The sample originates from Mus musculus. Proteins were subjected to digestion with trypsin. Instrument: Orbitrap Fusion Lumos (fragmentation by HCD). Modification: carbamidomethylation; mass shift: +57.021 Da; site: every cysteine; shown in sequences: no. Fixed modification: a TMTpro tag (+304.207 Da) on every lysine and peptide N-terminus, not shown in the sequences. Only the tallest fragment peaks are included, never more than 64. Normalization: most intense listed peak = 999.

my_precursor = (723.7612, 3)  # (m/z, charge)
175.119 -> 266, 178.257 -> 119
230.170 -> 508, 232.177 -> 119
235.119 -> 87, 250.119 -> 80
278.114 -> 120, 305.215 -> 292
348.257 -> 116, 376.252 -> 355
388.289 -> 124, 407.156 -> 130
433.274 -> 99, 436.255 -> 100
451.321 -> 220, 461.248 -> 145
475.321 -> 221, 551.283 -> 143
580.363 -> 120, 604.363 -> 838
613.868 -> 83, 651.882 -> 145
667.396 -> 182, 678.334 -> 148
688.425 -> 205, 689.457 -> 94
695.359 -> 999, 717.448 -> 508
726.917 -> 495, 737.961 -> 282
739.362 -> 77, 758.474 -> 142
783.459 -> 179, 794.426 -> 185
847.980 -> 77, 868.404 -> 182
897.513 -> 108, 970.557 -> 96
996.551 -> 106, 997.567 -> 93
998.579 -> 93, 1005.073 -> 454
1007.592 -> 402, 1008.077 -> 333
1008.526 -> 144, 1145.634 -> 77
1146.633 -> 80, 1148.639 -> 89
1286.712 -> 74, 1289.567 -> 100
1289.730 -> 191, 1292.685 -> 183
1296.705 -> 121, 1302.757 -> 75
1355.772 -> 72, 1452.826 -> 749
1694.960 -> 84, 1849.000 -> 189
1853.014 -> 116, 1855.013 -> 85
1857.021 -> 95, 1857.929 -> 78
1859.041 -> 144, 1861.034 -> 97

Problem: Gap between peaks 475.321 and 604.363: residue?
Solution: The two peaks differ by 129.042; this matches glutamate (E), residue mass 129.043.

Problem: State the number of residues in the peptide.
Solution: It has 14 residues.

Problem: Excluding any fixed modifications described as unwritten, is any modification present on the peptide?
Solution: No, none to report.

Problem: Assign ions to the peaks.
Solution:
y1 +R	175.119
y4 +SQA	461.248
y6 +PH	695.359
y7 +V	794.426
y8^2 +K	613.868
y9 +E	1355.772
y10 +P	1452.826
y10^2	726.917
y11^2 +I	783.459
y12 +E	1694.960
y12^2	847.980
y13^2 +V	897.513
b1 +A	376.252
b2 +V	475.321
b3 +E	604.363
b4 +I	717.448
b7^2 +PEK	688.425
b8^2 +V	737.961
y6-17	678.334
a1	348.257
a4	689.457
int PH	235.119
int PEKV	758.474
whole tag	305.215

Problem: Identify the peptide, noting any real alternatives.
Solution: {"AVEIPEKVPHSQAR": "high, 99%"}